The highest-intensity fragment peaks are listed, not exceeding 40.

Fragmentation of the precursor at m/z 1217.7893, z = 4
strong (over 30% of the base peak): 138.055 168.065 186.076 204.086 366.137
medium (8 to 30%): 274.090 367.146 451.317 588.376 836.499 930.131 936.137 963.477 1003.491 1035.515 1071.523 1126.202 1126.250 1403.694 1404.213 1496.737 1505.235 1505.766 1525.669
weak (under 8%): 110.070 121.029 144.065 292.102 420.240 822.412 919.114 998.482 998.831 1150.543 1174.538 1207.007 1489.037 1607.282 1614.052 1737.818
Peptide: no peptide assigned
Precursor neutral mass: 4867.128 Da

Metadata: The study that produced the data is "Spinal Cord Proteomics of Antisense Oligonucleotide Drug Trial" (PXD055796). The origin of the sample is Homo sapiens. Recorded for this sample: run type: fraction series; material: spinal cord tissue; extract: high-pH reversed-phase peptide fraction; fraction: 56. For digestion, trypsin was used. The peptide ions were fragmented by HCD; the mass spectrometer was Orbitrap Astral.